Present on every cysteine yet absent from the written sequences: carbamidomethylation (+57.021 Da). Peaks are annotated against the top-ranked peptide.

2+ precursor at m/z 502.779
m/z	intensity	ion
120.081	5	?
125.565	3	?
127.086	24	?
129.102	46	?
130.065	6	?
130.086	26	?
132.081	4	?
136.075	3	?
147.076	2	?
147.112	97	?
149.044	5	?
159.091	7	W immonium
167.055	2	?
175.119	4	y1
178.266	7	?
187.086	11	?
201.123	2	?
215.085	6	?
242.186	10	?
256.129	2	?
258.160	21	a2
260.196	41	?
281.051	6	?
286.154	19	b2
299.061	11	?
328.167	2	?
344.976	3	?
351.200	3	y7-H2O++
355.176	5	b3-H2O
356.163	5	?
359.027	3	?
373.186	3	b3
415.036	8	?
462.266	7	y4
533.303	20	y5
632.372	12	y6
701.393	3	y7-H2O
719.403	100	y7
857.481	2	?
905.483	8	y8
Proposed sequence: VWSVASTVR
How sure: firm
Molecular formula: C45H73N13O13
Calculated monoisotopic mass: 1003.5451 Da
Backbone bonds with an ion: 6 of 8
Protein: Cell adhesion molecule 4 (CADM4, A0A0A0MWN3)

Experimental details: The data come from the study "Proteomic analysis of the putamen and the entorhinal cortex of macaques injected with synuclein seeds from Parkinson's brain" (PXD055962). Experimental condition: organism: Papio (baboon). Digestion protease: trypsin. Acquisition details: instrument Orbitrap Fusion Lumos, fragmentation HCD.